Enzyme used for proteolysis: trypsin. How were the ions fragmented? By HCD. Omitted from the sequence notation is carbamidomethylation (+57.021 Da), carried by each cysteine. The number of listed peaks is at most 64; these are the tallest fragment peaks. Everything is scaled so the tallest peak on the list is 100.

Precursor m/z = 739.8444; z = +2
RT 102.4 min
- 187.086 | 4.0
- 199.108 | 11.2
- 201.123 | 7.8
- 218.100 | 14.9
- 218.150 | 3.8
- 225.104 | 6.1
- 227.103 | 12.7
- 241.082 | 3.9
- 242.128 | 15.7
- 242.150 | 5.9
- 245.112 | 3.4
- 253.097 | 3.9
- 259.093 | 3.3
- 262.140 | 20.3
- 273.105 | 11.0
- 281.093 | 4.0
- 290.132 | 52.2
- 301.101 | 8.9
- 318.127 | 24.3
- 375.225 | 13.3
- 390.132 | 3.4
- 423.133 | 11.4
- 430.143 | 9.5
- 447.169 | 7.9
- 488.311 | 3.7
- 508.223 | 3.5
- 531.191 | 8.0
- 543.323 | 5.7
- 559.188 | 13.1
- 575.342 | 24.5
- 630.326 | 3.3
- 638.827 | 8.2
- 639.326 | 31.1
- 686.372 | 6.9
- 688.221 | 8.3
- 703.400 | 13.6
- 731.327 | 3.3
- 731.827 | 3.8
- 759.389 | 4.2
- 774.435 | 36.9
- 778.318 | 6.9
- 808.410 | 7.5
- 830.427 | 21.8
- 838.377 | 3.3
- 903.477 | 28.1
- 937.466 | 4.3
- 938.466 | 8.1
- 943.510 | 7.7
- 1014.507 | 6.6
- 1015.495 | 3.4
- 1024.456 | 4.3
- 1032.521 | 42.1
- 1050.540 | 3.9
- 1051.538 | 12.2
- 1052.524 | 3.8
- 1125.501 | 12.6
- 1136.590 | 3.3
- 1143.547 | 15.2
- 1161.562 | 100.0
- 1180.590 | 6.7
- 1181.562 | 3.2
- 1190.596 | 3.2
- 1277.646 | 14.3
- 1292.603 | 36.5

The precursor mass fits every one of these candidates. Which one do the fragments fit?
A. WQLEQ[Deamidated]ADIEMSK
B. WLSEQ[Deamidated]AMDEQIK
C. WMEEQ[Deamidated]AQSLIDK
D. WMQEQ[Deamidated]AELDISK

C, sequence WMEEQ[Deamidated]AQSLIDK. Matched b and y ions: 1 for A, 1 for B, 12 for C and 4 for D.

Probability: 0.99
Ions assigned: 262.14 -> y2; 375.23 -> y3; 488.31 -> y4; 575.34 -> y5; 703.40 -> y6; 774.44 -> y7; 903.48 -> y8; 1032.52 -> y9; 1161.56 -> y10; 1292.60 -> y11; 318.13 -> b2; 447.17 -> b3; 245.11 -> y2-NH3; 686.37 -> y6-NH3; 1014.51 -> y9-H2O; 1015.50 -> y9-NH3; 1143.55 -> y10-H2O; 688.22 -> b5-NH3; 290.13 -> a2; 731.33 -> parent-NH3(2+); 201.12 -> int. SL; 241.08 -> int. EE-H2O; 259.09 -> int. EE; 390.13 -> int. MEE; 731.83 -> parent-NH3(2+) 13C